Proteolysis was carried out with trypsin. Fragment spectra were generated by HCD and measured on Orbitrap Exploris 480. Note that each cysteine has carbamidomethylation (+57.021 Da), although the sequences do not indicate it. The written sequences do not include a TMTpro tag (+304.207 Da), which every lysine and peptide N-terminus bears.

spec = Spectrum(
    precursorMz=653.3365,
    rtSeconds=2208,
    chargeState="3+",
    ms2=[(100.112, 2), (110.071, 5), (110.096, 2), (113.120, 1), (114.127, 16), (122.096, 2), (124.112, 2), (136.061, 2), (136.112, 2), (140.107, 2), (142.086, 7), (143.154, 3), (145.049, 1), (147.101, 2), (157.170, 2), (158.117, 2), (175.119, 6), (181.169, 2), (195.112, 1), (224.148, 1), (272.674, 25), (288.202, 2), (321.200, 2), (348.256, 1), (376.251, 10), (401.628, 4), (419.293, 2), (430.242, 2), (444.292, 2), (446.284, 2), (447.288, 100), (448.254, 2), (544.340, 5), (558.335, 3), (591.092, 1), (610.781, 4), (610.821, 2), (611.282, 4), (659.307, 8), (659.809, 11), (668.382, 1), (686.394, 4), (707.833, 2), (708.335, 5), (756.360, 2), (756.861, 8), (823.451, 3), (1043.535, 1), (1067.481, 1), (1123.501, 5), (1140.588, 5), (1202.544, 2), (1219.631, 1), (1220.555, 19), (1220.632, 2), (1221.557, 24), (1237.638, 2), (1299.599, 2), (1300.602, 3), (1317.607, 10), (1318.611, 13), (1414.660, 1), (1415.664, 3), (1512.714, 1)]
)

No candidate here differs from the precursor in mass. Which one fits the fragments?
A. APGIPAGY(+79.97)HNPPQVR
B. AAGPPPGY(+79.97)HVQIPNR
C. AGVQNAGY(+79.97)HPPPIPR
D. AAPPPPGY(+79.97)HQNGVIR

D, peptide AAPPPPGY(+79.97)HQNGVIR.

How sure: 99%
Explained peaks: 175.119 = y1 | 288.202 = y2 | 444.292 = y4 | 558.335 = y5 | 686.394 = y6 | 823.451 = y7 | 1123.501 = y9 | 1220.555 = y10 | 610.781 = y10 2+ | 1317.607 = y11 | 659.307 = y11 2+ | 1414.660 = y12 | 707.833 = y12 2+ | 756.360 = y13 2+ | 376.251 = b1 | 447.288 = b2 | 544.340 = b3 | 348.256 = a1 | 419.293 = a2 | 195.112 = internal PP | 110.071 = imm(H) | 611.282 = y10 2+ isotope | 659.809 = y11 2+ isotope | 1221.557 = y10 isotope | 1318.611 = y11 isotope